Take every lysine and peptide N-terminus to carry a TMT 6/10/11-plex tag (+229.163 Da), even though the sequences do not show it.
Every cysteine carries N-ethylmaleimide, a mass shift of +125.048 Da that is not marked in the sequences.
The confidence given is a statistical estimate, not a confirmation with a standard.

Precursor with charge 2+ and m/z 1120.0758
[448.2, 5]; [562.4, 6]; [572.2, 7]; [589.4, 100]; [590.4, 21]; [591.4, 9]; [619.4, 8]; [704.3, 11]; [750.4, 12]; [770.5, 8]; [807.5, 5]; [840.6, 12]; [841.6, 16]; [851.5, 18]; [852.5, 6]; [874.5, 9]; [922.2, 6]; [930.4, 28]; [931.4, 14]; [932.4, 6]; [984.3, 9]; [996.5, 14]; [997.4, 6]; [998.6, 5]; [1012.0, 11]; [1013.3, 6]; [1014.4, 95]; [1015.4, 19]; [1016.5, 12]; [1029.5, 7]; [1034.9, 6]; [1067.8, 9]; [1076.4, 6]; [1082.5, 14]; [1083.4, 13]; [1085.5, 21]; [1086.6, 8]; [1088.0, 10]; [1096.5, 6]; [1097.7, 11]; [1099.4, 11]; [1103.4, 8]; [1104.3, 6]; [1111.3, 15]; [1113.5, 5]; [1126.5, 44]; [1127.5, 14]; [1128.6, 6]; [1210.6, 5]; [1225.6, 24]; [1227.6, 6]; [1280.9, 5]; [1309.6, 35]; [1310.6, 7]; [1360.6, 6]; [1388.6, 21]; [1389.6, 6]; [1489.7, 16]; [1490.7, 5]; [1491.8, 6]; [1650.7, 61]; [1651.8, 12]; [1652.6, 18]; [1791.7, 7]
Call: AFNGMTYVPVPEDGPFLR, 99%
Formula: C101[13C]4H156N23[15N]O28S | Theoretical neutral mass: 2238.1346 Da | Error: +1.1 ppm | Organism: Mus musculus
Fragment matches: 448.2 b2, 562.4 b3, 572.2 y5-NH3, 589.4 y5, 590.4 y5 iso1, 619.4 b4, 704.3 y6, 750.4 b5, 851.5 b6, 852.5 b6 iso1, 930.4 y8, 931.4 y8 iso1, 996.5 b7-H2O, 1014.4 b7, 1015.4 b7 iso1, 1029.5 y9, 1085.5 a8, 1096.5 b8-NH3, 1111.3 precursor-H2O++, 1113.5 b8, 1126.5 y10, 1127.5 y10 iso1, 1210.6 b9, 1225.6 y11, 1309.6 b10, 1310.6 b10 iso1, 1388.6 y12 or b11-H2O, 1489.7 y13, 1490.7 y13 iso1, 1650.7 b13, 1651.8 b13 iso1, 1791.7 y16

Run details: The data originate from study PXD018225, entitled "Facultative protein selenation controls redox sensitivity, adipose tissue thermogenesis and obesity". This sample is of Mus musculus origin. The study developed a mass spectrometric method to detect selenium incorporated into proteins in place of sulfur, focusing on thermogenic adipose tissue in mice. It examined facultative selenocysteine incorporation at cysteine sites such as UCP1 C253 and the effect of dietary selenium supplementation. The digest was prepared with trypsin. MS2 spectra: CID, acquired on LTQ Orbitrap Velos. Fragment m/z values are accurate only to about 0.5.